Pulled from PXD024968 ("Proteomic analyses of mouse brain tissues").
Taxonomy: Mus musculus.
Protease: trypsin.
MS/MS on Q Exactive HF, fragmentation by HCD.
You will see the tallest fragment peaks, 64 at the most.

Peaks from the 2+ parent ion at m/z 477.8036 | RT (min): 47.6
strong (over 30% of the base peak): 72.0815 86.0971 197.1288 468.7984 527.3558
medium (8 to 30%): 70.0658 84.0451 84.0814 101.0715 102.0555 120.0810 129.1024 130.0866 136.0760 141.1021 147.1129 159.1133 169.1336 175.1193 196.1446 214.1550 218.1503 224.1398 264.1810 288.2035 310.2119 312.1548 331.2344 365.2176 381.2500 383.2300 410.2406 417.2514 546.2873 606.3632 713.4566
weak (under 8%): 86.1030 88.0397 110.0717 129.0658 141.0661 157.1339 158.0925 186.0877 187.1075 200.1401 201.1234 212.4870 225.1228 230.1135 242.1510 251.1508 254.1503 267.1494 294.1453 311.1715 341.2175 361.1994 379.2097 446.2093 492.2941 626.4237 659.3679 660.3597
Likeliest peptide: QLSVPVIAK
Match confidence: 99%
Other possibilities: n/a
Formula: C44H79N11O12
Calculated monoisotopic mass: 953.5910 Da
Explained intensity: 71%
Backbone bonds with an ion: 6 of 8
Neutral mass: 953.593 Da
Stretches of unproven order: Q1-L2, P5-V6
Peaks accounted for:
mz,ion
70.07,imm. P
72.08,imm. V
84.05,imm. Q-NH3
84.08,imm. K-NH3
86.10,imm. L/I
101.07,a1
129.10,y1-H2O
130.09,y1-NH3
147.11,y1
159.11,internal-SV-CO
169.13,internal-VP-CO
187.11,internal-SV
197.13,internal-VP
200.14,y2-H2O
201.12,y2-NH3
214.16,a2
218.15,y2
224.14,b2-H2O
225.12,b2-NH3
242.15,b2
264.18,y5 2+
310.21,internal-PVI
311.17,b3-H2O
312.15,b3-NH3
331.23,y3
381.25,internal-PVIA
383.23,internal-SVPV
410.24,b4-H2O
468.80,p-H2O 2+
527.36,y5
606.36,b6-H2O
626.42,y6
713.46,y7